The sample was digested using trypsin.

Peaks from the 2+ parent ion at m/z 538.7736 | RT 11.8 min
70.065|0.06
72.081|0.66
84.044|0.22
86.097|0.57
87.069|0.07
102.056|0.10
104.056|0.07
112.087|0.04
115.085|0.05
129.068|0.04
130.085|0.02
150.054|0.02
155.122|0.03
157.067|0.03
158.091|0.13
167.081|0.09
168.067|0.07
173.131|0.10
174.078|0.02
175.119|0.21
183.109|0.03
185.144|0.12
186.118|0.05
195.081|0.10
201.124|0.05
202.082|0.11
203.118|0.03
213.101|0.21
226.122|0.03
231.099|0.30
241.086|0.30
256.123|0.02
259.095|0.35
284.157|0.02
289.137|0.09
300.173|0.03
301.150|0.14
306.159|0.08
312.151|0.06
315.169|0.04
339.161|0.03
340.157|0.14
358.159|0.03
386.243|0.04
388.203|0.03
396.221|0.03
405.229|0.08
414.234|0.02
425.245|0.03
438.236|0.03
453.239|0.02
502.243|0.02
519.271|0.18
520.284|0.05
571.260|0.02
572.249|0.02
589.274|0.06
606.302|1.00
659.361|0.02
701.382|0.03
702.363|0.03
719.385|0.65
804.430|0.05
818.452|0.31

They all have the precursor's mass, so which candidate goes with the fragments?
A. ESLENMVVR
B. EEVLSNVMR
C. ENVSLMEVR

Chosen: B (EEVLSNVMR).

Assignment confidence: confident
Fragment matches: 72.081 imm. V; 84.044 imm. E-H2O; 86.097 imm. L/I; 102.056 a1; 112.087 imm. R-NH3; 158.091 y1-NH3; 173.131 int LS-CO; 175.119 y1; 183.109 int LS-H2O; 201.124 int LS; 202.082 int SN; 231.099 a2; 259.095 b2; 301.150 int SNV; 306.159 y2; 315.169 int LSN; 358.159 b3; 388.203 y3-NH3; 405.229 y3; 414.234 int VLSN; 502.243 y4-NH3; 519.271 y4; 589.274 y5-NH3; 606.302 y5; 701.382 y6-H2O; 702.363 y6-NH3; 719.385 y6; 818.452 y7